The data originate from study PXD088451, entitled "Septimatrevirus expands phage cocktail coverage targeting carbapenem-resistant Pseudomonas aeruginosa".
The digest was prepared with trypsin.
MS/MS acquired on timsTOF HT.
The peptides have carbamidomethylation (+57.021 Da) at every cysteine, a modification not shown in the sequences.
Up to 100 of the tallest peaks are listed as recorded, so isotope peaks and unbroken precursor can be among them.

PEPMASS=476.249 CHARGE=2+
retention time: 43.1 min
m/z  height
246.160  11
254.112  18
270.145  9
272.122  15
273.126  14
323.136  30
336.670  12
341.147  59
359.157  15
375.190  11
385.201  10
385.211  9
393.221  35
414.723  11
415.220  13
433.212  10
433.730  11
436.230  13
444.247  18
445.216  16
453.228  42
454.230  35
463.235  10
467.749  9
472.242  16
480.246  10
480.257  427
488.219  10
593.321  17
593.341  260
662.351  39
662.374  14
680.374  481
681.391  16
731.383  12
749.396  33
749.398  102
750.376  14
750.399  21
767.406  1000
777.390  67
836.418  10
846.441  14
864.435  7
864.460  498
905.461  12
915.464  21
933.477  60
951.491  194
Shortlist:
* SPSSISFAR: 0.99
Mods: none
Calculated mass: 950.4821 Da
Matched intensity: 83%
Backbone bonds with an ion: 7 of 8
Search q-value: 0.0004
From protein: Uncharacterized protein (A0A6M4B9K2)
Precursor neutral mass: 950.483 Da
Termini: one end was not made by the enzyme
Fragment ions:
| m/z | ion |
|---|---|
| 246.160 | y2 +AR |
| 393.221 | y3 +F |
| 480.257 | y4 +S |
| 593.341 | y5 +I |
| 680.374 | y6 +S |
| 767.406 | y7 +S |
| 864.460 | y8 +P |
| 272.122 | b3 +SPS |
| 359.157 | b4 +S |
| 472.242 | b5 +I |
| 463.235 | y4-NH3 |
| 749.396 | y7-H2O |
| 750.376 | y7-NH3 |
| 846.441 | y8-H2O |
| 254.112 | b3-H2O |
| 341.147 | b4-H2O |
| 444.247 | a5 |
| 951.491 | parent |
| 375.190 | SSIS internal |
| 385.211 | PSSI internal |
| 750.399 | y7-H2O M+1 |